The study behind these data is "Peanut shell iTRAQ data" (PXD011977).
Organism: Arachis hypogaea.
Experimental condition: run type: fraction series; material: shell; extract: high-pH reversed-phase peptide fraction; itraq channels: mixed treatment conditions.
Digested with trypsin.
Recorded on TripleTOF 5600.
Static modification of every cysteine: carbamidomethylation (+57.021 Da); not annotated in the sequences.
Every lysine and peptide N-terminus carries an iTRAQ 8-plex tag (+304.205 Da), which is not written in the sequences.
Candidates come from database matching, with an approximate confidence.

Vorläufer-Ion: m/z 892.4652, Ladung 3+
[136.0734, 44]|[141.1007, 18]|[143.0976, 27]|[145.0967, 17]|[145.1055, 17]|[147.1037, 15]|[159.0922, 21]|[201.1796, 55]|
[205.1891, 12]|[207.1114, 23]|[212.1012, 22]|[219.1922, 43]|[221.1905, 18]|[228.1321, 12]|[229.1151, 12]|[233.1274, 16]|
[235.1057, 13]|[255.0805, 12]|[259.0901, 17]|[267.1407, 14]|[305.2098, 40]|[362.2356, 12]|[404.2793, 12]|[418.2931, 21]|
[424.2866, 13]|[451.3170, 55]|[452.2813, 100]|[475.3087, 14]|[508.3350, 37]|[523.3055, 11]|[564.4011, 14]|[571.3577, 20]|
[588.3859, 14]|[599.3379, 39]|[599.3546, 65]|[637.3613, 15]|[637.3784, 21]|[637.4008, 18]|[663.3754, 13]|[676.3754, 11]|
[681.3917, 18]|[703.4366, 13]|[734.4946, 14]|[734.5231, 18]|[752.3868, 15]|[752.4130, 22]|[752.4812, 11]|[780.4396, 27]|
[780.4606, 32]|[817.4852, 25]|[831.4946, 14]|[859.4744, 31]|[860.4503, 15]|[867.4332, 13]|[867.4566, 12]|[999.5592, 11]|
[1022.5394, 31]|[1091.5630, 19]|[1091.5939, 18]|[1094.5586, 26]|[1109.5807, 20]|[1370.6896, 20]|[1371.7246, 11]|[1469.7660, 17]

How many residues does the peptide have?
18 residues in total.

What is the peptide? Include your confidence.
FFPYYSFNVLGGLDNEGK 98%

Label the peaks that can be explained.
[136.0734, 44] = imm. Y|[141.1007, 18] = ?|[143.0976, 27] = ?|[145.0967, 17] = ?|[145.1055, 17] = ?|[147.1037, 15] = ?|[159.0922, 21] = ?|[201.1796, 55] = ?|
[205.1891, 12] = ?|[207.1114, 23] = ?|[212.1012, 22] = ?|[219.1922, 43] = ?|[221.1905, 18] = ?|[228.1321, 12] = ?|[229.1151, 12] = ?|[233.1274, 16] = ?|
[235.1057, 13] = ?|[255.0805, 12] = ?|[259.0901, 17] = ?|[267.1407, 14] = ?|[305.2098, 40] = ?|[362.2356, 12] = ?|[404.2793, 12] = ?|[418.2931, 21] = ?|
[424.2866, 13] = a1|[451.3170, 55] = y1|[452.2813, 100] = b1|[475.3087, 14] = ?|[508.3350, 37] = y2|[523.3055, 11] = ?|[564.4011, 14] = ?|[571.3577, 20] = a2|
[588.3859, 14] = ?|[599.3379, 39] = ?|[599.3546, 65] = b2|[637.3613, 15] = ?|[637.3784, 21] = y3|[637.4008, 18] = ?|[663.3754, 13] = ?|[676.3754, 11] = ?|
[681.3917, 18] = ?|[703.4366, 13] = ?|[734.4946, 14] = ?|[734.5231, 18] = ?|[752.3868, 15] = ?|[752.4130, 22] = ?|[752.4812, 11] = ?|[780.4396, 27] = ?|
[780.4606, 32] = ?|[817.4852, 25] = ?|[831.4946, 14] = ?|[859.4744, 31] = b4|[860.4503, 15] = ?|[867.4332, 13] = ?|[867.4566, 12] = ?|[999.5592, 11] = ?|
[1022.5394, 31] = b5|[1091.5630, 19] = b6-H2O|[1091.5939, 18] = ?|[1094.5586, 26] = ?|[1109.5807, 20] = b6|[1370.6896, 20] = b8|[1371.7246, 11] = ?|[1469.7660, 17] = b9

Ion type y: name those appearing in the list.
y1, y2 and y3.

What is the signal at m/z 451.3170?
Ion y1 is the peak at m/z 451.3170: the last residue (K), charge 1+.